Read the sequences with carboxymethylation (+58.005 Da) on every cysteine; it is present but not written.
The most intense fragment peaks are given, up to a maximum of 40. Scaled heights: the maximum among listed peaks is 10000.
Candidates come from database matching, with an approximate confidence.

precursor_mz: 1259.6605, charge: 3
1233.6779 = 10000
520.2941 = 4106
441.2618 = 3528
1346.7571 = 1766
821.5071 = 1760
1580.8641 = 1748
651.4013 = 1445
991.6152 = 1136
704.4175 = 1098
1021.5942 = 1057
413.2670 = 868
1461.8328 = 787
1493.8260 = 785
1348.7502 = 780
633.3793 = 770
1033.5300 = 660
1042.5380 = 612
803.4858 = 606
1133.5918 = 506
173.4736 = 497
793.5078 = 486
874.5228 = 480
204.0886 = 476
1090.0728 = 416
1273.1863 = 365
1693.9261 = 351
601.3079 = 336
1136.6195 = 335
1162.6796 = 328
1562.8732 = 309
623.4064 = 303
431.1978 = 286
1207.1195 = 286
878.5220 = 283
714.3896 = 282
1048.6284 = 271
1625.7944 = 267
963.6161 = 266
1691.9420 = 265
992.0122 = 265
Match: RGGAVPIGIGIGNADITEM(+31.99)QTISFIPDFAVAIPTFR
Reliability: 85%
Modified residues: dioxidation on M19
Formula: C170H270N44O51S
Calculated mass: 3775.9607 Da
Error: -0.3 ppm
Matched intensity: 94%
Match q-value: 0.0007
Neutral mass: 3775.960 Da
Peak labels:
| m/z | ion |
|---|---|
| 520.2941 | y4+ |
| 633.3793 | y5+ |
| 704.4175 | y6+ |
| 803.4858 | y7+ |
| 874.5228 | y8+ |
| 1021.5942 | y9+ |
| 1136.6195 | y10+ |
| 1233.6779 | y11+ |
| 1346.7571 | y12+ |
| 1493.8260 | y13+ |
| 1580.8641 | y14+ |
| 441.2618 | b5+ |
| 651.4013 | b7+ |
| 821.5071 | b9+ |
| 878.5220 | b10+ |
| 991.6152 | b11+ |
| 1048.6284 | b12+ |
| 1162.6796 | b13+ |
| 1348.7502 | b15+ |
| 1461.8328 | b16+ |
| 1562.8732 | b17+ |
| 992.0122 | b20++ |
| 1042.5380 | b21++ |
| 1033.5300 | b21-H2O++ |
| 1090.0728 | b22-H2O++ |
| 1133.5918 | b23-H2O++ |
| 1207.1195 | b24-H2O++ |
| 413.2670 | a5+ |
| 623.4064 | a7+ |
| 793.5078 | a9+ |
| 963.6161 | a11+ |
| 431.1978 | int PDFA |
| 601.3079 | int PDFAVA |

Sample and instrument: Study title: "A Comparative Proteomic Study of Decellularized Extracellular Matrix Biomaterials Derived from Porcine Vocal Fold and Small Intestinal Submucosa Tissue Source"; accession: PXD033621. Sample origin: Sus scrofa. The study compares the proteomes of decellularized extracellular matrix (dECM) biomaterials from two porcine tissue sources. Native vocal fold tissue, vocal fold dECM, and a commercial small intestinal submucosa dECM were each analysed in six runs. Recorded for this sample: material: small intestinal submucosa; treatment: decellularized (commercial). The peptides result from digestion with trypsin. Note that the instrument was Orbitrap Fusion.